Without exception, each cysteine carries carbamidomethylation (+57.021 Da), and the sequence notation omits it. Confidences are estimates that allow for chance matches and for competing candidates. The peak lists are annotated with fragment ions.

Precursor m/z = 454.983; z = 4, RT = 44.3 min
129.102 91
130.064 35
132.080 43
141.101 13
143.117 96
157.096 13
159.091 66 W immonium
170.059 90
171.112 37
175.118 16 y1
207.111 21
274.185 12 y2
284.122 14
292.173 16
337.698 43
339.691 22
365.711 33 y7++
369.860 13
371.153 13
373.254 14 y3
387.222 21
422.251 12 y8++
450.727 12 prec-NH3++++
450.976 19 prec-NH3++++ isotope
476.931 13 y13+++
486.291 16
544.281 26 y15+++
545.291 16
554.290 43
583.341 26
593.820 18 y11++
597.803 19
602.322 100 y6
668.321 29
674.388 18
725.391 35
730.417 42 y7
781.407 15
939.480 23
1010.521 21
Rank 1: WSDNKDDILKGGDVVR
Posterior probability: 0.99
Modified residues: none
Elemental formula: C78H125N23O27

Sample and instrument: Sample source (organism): Homo sapiens. Sample conditions: extract: whole proteome; method: triplex SILAC (light/medium/heavy), basic reversed-phase fractionation, Q Exactive; silac mix: light lenalidomide 1 uM, medium lenalidomide 10 uM, heavy DMSO; fraction: 23. The protease here was trypsin. The method of fragmentation was HCD.